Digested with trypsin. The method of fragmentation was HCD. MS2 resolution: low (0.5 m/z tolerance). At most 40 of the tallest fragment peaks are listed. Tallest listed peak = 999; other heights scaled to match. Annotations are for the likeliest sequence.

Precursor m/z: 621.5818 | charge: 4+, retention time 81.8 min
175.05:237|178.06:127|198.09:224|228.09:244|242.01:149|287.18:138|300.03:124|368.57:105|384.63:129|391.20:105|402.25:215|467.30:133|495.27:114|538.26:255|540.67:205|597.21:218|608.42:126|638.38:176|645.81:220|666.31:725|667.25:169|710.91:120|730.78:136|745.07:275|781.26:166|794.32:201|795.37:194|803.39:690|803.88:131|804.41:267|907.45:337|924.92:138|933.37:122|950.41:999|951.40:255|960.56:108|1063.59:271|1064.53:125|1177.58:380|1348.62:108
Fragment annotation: y1 (175.05), b2 (287.18), b6++ (391.20), y6++ (402.25), y4 (538.26), b9++ (540.67), b10++ (597.21), y10++ (645.81), y5 (666.31), y5 M+1 (667.25), b12++ (710.91), y12++ (730.78), b6 (781.26), y6 (803.39), y7-NH3 (933.37), y7 (950.41), y7 M+1 (951.40), y8 (1063.59), y8 M+1 (1064.53), y9 (1177.58)
Candidates:
1) [+57.0215]-TKLEDHLEGIINIFHQYSIR (0.55)
2) TK[+57.0215]LEDHLEGIINIFHQYSIR (0.10)
3) TKLEDH[+57.0215]LEGIINIFHQYSIR (0.05)
4) none of these (0.30)
Neutral mass: 2482.298 Da